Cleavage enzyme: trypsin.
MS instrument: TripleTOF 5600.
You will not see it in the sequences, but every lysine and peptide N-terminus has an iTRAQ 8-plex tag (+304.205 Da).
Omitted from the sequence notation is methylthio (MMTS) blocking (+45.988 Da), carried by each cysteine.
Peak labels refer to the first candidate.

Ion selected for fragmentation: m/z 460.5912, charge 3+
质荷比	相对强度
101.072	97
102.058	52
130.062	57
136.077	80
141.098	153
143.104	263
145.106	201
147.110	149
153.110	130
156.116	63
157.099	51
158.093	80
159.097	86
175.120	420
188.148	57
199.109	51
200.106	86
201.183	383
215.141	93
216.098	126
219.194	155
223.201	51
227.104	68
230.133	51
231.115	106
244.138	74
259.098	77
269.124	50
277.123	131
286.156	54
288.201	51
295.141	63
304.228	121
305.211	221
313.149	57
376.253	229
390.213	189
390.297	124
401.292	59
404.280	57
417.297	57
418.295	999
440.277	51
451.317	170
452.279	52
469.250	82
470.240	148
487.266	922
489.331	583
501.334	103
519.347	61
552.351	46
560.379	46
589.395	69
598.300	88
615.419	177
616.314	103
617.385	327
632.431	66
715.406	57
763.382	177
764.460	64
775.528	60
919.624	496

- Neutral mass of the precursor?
  1378.752 Da, from (m/z − 1.00728) × 3.

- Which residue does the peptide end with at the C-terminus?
  The residue is arginine (R).

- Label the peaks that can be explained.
  175.12 -> y1+ +R | 390.21 -> y3+ +SQ | 487.27 -> y4+ +P | 244.14 -> y4++ | 616.31 -> y5+ +E | 763.38 -> y6+ +F | 418.30 -> b1+ +L | 489.33 -> b2+ +A | 617.39 -> b3+ +Q | 764.46 -> b4+ +F | 158.09 -> y1-NH3+ | 286.16 -> y2-NH3+ | 469.25 -> y4-H2O+ | 470.24 -> y4-NH3+ | 598.30 -> y5-H2O+ | 390.30 -> a1+ | 589.40 -> a3+ | 199.11 -> internal EP-CO | 200.11 -> internal AQ | 216.10 -> internal SQ | 227.10 -> internal EP | 277.12 -> internal FE | 101.07 -> immonium Q

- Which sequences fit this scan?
  * LAQFEPSQR (high, 99%)

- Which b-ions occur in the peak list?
  b1, b2, b3 and b4.

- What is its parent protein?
  ATP-dependent RNA helicase A (DHX9, Q08211), residues 315 to 323.

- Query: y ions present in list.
  y1, y3, y4, y5 and y6.

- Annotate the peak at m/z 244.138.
  At m/z 244.138 the ion is y4++, which denotes the last 4 residues (PSQR), charge 2+.